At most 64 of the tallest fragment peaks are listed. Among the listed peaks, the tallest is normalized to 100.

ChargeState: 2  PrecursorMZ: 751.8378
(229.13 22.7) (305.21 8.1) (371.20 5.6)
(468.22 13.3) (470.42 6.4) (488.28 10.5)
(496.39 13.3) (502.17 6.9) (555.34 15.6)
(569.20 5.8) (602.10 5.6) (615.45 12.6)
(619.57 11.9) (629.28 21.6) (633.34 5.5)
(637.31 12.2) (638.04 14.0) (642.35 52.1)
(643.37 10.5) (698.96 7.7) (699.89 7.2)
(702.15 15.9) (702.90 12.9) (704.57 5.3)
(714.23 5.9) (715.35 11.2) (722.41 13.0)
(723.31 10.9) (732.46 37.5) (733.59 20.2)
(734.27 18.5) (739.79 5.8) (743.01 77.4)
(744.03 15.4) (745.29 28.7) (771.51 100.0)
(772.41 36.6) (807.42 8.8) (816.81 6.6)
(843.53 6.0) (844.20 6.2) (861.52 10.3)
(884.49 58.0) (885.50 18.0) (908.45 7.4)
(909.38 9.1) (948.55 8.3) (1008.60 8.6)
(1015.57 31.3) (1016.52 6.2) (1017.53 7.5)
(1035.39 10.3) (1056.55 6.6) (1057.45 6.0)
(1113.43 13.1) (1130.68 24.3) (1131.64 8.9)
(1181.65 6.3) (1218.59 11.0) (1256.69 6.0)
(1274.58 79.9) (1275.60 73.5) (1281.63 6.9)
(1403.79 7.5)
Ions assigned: y7 (771.51), y12 (1274.58), prec-H2O²⁺ (743.01), y12+i (1275.60), y8 (884.49), y6 (642.35), b7 (732.46), y7+i (772.41), y9 (1015.57), y10 (1130.68), b2 (229.13), b7+i (733.59), y8+i (885.50), y5 (555.34), y12²⁺ (638.04), y4 (468.22), b5 (488.28), y6+i (643.37), b10 (1035.39), b8 (861.52), y10+i (1131.64), b9 (948.55), y3 (305.21), y13 (1403.79), b10-H2O (1017.53), b12-H2O (1281.63), y9+i (1016.52), b8-H2O (843.53), y12-H2O (1256.69), b7-H2O (714.23)
Peptide call: VEGSDMIESSYTGK
Reliability: 0.99
PTMs: none
Chemical formula: C62H99N15O26S
Monoisotopic mass: 1501.6606 Da
Error: +0.3 ppm
Share of listed intensity explained: 69%
Bond coverage: 10 of 13
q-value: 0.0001
Source protein: UDP-N-acetylmuramate--L-alanine ligase (murC, A0ABT5UVH3)
Residues: 40-53
Precursor neutral mass: 1501.661 Da
Order not fixed by the main ion series: G3-S4, T12-K14

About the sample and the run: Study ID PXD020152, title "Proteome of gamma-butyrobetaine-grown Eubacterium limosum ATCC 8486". The biological source of the sample is Eubacterium limosum. Sample details: strain: ATCC 8486; genome: CP019962.1; material: cells; treatment: gamma-butyrobetaine as growth substrate; dose: 50 mM; medium: defined anaerobic low salt medium. Digestion was done with trypsin. MS instrument: Orbitrap Fusion. Fragment tolerance: 0.5 m/z.